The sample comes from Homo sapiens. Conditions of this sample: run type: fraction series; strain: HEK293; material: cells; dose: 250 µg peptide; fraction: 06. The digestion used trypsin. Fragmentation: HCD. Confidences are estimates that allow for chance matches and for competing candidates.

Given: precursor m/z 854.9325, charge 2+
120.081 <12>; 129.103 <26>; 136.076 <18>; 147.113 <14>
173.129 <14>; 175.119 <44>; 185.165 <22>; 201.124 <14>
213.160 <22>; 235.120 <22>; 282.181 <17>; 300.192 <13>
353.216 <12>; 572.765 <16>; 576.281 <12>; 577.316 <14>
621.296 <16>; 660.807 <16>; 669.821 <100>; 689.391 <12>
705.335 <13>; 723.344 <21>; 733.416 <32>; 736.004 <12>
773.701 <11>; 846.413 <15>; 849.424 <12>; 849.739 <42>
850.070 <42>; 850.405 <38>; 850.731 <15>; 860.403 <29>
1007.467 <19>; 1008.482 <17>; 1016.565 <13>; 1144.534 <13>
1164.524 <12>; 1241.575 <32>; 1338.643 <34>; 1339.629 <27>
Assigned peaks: 175.119 is y1+ +R | 576.281 is y5+ | 723.344 is y6+ +F | 860.403 is y7+ +H | 1007.467 is y8+ +F | 1144.534 is y9+ +H | 572.765 is y9++ | 1241.575 is y10+ +P | 621.296 is y10++ | 1338.643 is y11+ +P | 669.821 is y11++ | 705.335 is y12++ +A | 213.160 is b2+ +VL | 300.192 is b3+ +S | 660.807 is y11-H2O++ | 282.181 is b3-H2O+ | 353.216 is b4-H2O+ | 185.165 is a2+ | 846.413 is prec-NH3++ | 173.129 is int. LS-CO | 201.124 is int. LS | 235.120 is int. PH | 120.081 is imm F
Proposed peptide: VLSAPPHFHFGQTN[+0.9840]R (confidence 95%) / VLSAPPHFHFGQ[+0.9840]TNR (confidence 5%)
These differ only in where the modification sits.
Chemical formula: C78H113N23O21 | Error: +1.4 ppm | Intensity explained: 60% | Cleavages seen: 10 of 14